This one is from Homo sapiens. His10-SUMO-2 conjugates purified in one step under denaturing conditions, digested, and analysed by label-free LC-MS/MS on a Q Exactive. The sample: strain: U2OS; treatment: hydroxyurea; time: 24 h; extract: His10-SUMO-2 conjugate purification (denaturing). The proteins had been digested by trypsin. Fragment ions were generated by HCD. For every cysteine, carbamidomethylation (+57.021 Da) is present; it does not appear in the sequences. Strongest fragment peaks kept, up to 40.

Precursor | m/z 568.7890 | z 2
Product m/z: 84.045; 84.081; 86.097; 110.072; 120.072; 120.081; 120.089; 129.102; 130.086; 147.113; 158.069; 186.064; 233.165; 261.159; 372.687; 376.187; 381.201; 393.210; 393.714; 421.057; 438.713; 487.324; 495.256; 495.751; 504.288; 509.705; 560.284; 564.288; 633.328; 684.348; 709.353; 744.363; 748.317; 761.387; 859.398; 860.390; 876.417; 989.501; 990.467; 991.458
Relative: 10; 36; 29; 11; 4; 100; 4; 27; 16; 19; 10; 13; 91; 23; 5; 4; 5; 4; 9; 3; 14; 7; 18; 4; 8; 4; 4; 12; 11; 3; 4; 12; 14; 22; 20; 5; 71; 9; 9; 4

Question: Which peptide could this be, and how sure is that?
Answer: FLDQERSNK
Confidence: 0.99

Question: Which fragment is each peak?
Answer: 147.113 -> y1; 504.288 -> y4; 633.328 -> y5; 761.387 -> y6; 381.201 -> y6 2+; 989.501 -> y8; 495.256 -> y8 2+; 261.159 -> b2; 376.187 -> b3; 876.417 -> b7; 438.713 -> b7 2+; 990.467 -> b8; 129.102 -> y1-H2O; 130.086 -> y1-NH3; 744.363 -> y6-NH3; 372.687 -> y6-NH3 2+; 859.398 -> b7-NH3; 233.165 -> a2; 560.284 -> precursor-NH3 2+; 84.045 -> E-H2O immonium; 84.081 -> K-NH3 immonium; 86.097 -> L/I immonium; 120.081 -> F immonium

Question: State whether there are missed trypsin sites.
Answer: The sequence shows 1: after R6.